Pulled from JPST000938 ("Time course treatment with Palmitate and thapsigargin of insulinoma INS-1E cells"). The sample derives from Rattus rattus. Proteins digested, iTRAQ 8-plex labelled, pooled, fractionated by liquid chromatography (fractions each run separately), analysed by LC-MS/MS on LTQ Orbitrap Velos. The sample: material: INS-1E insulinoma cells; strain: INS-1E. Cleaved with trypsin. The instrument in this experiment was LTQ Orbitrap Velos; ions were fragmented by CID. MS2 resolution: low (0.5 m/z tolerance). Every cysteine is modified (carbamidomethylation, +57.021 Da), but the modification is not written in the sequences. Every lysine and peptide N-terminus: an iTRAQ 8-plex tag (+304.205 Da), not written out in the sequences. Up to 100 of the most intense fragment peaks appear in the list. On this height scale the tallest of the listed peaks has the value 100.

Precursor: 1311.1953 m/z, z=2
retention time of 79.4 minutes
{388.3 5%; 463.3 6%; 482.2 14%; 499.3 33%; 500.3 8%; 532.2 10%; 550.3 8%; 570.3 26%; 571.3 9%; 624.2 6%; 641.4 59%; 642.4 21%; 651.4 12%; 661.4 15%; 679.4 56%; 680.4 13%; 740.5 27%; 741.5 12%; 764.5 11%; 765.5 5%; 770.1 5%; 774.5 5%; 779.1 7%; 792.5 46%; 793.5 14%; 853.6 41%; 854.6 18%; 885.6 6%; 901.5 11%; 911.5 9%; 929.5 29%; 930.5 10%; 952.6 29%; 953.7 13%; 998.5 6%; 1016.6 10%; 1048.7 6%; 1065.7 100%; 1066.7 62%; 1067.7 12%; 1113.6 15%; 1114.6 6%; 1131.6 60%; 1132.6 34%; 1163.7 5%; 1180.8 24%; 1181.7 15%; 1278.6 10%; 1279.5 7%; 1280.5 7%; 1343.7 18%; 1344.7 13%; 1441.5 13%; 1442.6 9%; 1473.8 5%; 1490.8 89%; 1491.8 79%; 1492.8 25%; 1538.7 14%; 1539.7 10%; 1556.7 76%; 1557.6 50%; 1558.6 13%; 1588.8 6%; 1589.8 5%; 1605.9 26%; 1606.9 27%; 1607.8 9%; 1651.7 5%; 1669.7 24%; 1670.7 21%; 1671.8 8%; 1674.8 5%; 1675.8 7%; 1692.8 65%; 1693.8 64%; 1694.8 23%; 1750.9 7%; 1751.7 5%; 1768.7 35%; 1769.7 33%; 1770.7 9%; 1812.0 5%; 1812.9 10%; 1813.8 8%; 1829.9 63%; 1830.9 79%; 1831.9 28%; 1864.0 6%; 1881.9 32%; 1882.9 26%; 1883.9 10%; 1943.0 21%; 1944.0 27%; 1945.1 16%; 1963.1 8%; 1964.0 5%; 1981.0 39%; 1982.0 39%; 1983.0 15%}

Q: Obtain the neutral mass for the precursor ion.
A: Computed: 2620.376 Da. Method: (m/z − 1.00728) × 2.

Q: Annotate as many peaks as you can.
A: b(2) (463.3) | y(4)-NH3 (482.2) | y(4) (499.3) | y(4) 13C (500.3) | b(3)-H2O (532.2) | b(3) (550.3) | y(5) (570.3) | y(5) 13C (571.3) | y(6) (641.4) | y(6) 13C (642.4) | a(4) (651.4) | b(4)-H2O (661.4) | b(4) (679.4) | b(4) 13C (680.4) | y(7) (740.5) | y(7) 13C (741.5) | b(5)-H2O (774.5) | b(5) (792.5) | b(5) 13C (793.5) | y(8) (853.6) | y(8) 13C (854.6) | a(6) (901.5) | b(6)-H2O (911.5) | b(6) (929.5) | b(6) 13C (930.5) | y(9) (952.6) | y(9) 13C (953.7) | b(7)-H2O (998.5) | b(7) (1016.6) | y(10)-NH3 (1048.7) | y(10) (1065.7) | y(10) 13C (1066.7) | b(8)-H2O (1113.6) | b(8)-H2O 13C (1114.6) | b(8) (1131.6) | b(8) 13C (1132.6) | y(11)-NH3 (1163.7) | y(11) (1180.8) | y(11) 13C (1181.7) | b(9) (1278.6) | b(9) 13C (1279.5) | y(12) (1343.7) | y(12) 13C (1344.7) | b(10) (1441.5) | b(10) 13C (1442.6) | y(13)-NH3 (1473.8) | y(13) (1490.8) | y(13) 13C (1491.8) | b(11)-H2O (1538.7) | b(11)-H2O 13C (1539.7) | b(11) (1556.7) | b(11) 13C (1557.6) | y(14)-NH3 (1588.8) | y(14)-NH3 13C (1589.8) | y(14) (1605.9) | y(14) 13C (1606.9) | b(12)-H2O (1651.7) | b(12) (1669.7) | b(12) 13C (1670.7) | y(15)-H2O (1674.8) | y(15)-NH3 (1675.8) | y(15) (1692.8) | y(15) 13C (1693.8) | b(13)-H2O (1750.9) | b(13)-H2O 13C (1751.7) | y(16)-H2O (1812.0) | y(16)-NH3 (1812.9) | y(16)-NH3 13C (1813.8) | y(16) (1829.9) | y(16) 13C (1830.9) | b(14)-H2O (1864.0) | b(14) (1881.9) | b(14) 13C (1882.9) | y(17) (1943.0) | y(17) 13C (1944.0) | b(15) (1981.0) | b(15) 13C (1982.0)

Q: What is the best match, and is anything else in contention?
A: TGSEIHSDFYDIVLVAAPLNR
Confidence: near certain, 99%

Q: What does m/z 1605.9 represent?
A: Ion y(14) is the peak at m/z 1605.9: the last 14 residues (DFYDIVLVAAPLNR), charge 1+.

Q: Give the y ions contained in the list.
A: y4, y5, y6, y7, y8, y9, y10, y11, y12, y13, y14, y15, y16 and y17.